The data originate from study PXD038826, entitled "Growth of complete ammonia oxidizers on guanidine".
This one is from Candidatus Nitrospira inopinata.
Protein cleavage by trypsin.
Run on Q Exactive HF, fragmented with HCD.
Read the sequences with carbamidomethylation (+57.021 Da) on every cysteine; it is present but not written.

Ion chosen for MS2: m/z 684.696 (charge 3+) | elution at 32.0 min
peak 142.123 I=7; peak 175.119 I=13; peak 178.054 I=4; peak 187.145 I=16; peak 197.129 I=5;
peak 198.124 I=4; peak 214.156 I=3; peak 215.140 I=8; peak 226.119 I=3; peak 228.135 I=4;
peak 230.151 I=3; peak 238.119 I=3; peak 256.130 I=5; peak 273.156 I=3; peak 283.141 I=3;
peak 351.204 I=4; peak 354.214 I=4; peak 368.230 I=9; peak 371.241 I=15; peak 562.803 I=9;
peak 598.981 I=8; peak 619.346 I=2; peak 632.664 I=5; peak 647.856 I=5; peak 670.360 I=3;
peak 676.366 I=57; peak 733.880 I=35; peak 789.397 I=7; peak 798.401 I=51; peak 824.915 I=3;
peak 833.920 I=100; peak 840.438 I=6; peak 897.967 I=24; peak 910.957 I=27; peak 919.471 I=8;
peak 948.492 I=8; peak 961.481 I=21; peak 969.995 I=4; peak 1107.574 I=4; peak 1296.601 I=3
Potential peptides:
* ITK(+43.01)AEDGGIGARGPWEPVR, 0.90
Calculated monoisotopic mass: 2051.0548 Da | Cleavages seen: 12 of 18 | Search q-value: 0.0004 | From protein: Nitrite oxidoreductase, alpha subunit (nxrA, A0A0S4KRS1) | Protein positions: 1102-1120 | Order taken from the database: G10-R12, G13-E16, P17-V18
Annotation:
y1	175.119
a2	187.145
b2-18	197.129
b2	215.140
internal GGI	228.135
internal TK(+43.01)	273.156
y3-17	354.214
b3-18	368.230
y3	371.241
y10^2+	562.803
y11^2+	619.346
y12^2+	647.856
y13^2+	676.366
y14^2+	733.880
y15-18^2+	789.397
y15^2+	798.401
y16-18^2+	824.915
y16^2+	833.920
y7	840.438
y17-17^2+	910.957
y17^2+	919.471
y18-17^2+	961.481
y18^2+	969.995
y10-17	1107.574